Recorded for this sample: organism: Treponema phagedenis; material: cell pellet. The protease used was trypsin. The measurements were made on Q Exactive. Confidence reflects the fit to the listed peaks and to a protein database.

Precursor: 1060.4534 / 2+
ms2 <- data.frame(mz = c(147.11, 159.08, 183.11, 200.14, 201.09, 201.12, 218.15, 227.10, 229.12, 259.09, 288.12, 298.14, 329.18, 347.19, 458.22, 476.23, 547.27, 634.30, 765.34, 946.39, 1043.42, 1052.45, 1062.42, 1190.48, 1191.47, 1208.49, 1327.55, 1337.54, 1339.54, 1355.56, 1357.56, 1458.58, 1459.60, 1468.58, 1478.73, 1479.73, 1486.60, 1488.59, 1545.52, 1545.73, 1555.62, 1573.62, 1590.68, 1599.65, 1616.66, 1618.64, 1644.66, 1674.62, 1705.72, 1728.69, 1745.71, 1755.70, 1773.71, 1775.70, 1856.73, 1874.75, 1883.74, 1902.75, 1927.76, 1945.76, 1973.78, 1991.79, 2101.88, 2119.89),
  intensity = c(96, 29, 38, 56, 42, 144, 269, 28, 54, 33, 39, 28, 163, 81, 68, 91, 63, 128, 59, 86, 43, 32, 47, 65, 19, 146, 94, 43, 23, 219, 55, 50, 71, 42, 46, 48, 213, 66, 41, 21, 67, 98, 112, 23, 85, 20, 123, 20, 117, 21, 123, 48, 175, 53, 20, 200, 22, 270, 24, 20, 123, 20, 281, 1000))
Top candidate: EVADDMERDFFMSAEEAK, probability 99%
Modifications: none
Elemental formula: C89H134N22O34S2
Monoisotopic mass: 2118.8874 Da
Mass error: +2.3 ppm
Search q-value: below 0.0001
Neutral mass: 2118.892 Da
Order not fixed by the main ion series: E1-V2, A3-D4, M6-R8, D9-F10
Annotated peaks: 2119.89 = prec, 1902.75 = b16, 218.15 = y2, 1355.56 = b11, 1486.60 = b12, 1874.75 = y16-NH3, 1773.71 = b15, 329.18 = y3-H2O, 1208.49 = b10, 201.12 = a2, 634.30 = y6, 1973.78 = b17, 1644.66 = b14, 1745.71 = a15, 1705.72 = y14, 1590.68 = y13, 1573.62 = b13, 147.11 = y1, 476.23 = y4, 946.39 = b8, 1616.66 = a14, 347.19 = y3, 458.22 = y4-H2O, 1555.62 = b13-H2O, 1190.48 = b10-H2O, 547.27 = y5, 765.34 = y7, 200.14 = y2-H2O, 229.12 = b2, 1755.70 = b15-H2O, 1043.42 = b9-H2O, 1337.54 = b11-H2O, 201.09 = internal-AE, 1468.58 = b12-H2O, 288.12 = internal-SAE, 259.09 = internal-EE, 159.08 = internal-SA, 1191.47 = b10-NH3